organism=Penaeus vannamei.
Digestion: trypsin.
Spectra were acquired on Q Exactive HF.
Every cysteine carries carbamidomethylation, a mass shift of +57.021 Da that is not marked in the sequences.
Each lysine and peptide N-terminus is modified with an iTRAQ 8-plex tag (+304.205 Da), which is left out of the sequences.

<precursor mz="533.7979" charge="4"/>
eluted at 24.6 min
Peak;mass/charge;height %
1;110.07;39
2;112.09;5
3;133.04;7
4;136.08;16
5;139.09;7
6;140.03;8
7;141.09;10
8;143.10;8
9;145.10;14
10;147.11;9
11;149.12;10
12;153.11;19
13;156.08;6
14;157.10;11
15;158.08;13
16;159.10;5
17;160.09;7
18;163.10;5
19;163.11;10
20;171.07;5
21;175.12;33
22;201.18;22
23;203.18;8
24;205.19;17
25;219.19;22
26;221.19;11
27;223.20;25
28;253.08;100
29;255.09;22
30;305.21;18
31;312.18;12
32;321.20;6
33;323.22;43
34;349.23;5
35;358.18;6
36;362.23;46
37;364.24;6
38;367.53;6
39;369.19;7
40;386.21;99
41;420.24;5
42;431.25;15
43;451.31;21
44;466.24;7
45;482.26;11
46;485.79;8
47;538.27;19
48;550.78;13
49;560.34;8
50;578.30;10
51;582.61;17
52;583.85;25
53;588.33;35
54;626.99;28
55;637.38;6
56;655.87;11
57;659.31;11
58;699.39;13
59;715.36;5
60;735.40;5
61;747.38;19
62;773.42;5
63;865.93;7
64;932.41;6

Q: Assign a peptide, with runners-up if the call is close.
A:
#1 GPEFSGSPVKPEHR (confidence 99%)

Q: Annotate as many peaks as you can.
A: imm. H = 110.07, imm. R-NH3 = 112.09, y1 = 175.12, intact tag = 305.21, y2 = 312.18, b1 = 362.23, y5++ = 485.79, y4 = 538.27, a3 = 560.34, y7++ = 583.85, b3 = 588.33, y9++ = 655.87, y10++ = 699.39, b4 = 735.40

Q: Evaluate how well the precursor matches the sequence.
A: The expected m/z is 533.7982, making the error -0.5 ppm.

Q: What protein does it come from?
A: Prophenoloxidase-1 (C7M84_021009, A0A3R7LRU7), residues 221 to 234 (other genes whose proteins hold it: 4).

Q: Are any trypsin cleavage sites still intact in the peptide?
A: It has none.